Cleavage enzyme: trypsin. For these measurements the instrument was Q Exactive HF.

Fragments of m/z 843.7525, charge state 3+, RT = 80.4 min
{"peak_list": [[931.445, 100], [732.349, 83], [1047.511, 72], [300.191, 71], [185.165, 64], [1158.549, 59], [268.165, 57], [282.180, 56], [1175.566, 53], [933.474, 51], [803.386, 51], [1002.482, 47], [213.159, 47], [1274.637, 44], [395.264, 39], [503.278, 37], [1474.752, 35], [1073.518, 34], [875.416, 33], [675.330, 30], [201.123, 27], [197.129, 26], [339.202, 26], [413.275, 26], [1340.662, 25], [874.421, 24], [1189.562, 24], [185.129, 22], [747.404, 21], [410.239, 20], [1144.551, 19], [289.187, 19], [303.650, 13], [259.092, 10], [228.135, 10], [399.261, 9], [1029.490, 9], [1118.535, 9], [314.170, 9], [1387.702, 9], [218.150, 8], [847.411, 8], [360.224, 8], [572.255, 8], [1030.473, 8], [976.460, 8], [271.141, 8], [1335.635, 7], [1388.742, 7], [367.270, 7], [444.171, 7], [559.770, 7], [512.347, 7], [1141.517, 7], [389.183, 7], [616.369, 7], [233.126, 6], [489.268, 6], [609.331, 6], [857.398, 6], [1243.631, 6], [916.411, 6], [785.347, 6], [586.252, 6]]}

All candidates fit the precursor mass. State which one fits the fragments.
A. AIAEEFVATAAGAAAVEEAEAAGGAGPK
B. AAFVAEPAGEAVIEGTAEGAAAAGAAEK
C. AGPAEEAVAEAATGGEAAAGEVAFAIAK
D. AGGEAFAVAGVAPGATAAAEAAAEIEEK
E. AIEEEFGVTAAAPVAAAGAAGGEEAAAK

E, that is, AIEEEFGVTAAAPVAAAGAAGGEEAAAK. Matches among the b and y ions: 1 for A, 0 for B, 2 for C, 0 for D and 22 for E.

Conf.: confident
Identified fragments:
* 185.129 = b2
* 197.129 = PV internal
* 201.123 = y2-NH3
* 218.150 = y2
* 259.092 = EE internal
* 268.165 = APV internal
* 271.141 = AAAG internal
* 289.187 = y3
* 314.170 = b3
* 339.202 = AAPV internal
* 360.224 = y4
* 410.239 = PVAAA internal
* 489.268 = y5
* 572.255 = b5
* 675.330 = y7
* 732.349 = y8
* 803.386 = y9
* 857.398 = b8-H2O
* 874.421 = y10
* 875.416 = b8
* 931.445 = y11
* 976.460 = b9
* 1002.482 = y12
* 1029.490 = b10-H2O
* 1047.511 = b10
* 1073.518 = y13
* 1118.535 = b11
* 1144.551 = y14
* 1189.562 = b12
* 1243.631 = y15
* 1340.662 = y16
Further peaks fit a co-eluting peptide: IVSLVQNGEMINELK/2 at m/z 843.96, with b2 213.159, b3 300.191, b4 413.275, y4 503.278, b5 512.347, y5 616.369, y6 747.404, y8 933.474, y10 1175.566, y11 1274.637, y13 1474.752